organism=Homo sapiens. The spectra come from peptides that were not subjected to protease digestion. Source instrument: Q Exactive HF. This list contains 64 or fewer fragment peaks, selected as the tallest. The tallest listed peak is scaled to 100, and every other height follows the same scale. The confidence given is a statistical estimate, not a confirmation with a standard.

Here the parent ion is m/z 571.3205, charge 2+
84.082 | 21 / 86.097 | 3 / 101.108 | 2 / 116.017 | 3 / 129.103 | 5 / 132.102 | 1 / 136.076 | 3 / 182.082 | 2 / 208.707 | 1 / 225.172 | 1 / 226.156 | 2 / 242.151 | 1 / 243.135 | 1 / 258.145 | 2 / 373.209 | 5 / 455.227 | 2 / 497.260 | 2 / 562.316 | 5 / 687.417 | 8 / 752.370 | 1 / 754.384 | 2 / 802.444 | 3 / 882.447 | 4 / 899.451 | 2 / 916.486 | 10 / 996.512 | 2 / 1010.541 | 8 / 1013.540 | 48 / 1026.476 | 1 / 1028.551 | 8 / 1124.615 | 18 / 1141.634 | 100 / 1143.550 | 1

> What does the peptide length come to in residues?
10 residues long.

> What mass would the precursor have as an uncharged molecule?
Result 1140.626 Da; calc: (m/z − 1.00728) × 2.

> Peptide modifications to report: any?
No, nothing to report.

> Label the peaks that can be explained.
132.102 y_1, 687.417 y_6, 802.444 y_7, 916.486 y_8, 1013.540 y_9, 226.156 b_2, 455.227 b_4, 1010.541 b_9, 242.151 y_2-H2O, 243.135 y_2-NH3, 996.512 y_9-NH3, 752.370 b_7-NH3, 497.260 b_9-NH3(2+), 101.108 a_1, 562.316 p-H2O(2+), 1141.634 p, 84.082 K-NH3 immonium, 86.097 L/I immonium

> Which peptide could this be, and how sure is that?
KPNDSRALQL
Match confidence: 0.99

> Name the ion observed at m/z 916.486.
At m/z 916.486: y_8, corresponding to the last 8 residues (NDSRALQL), charge 1+.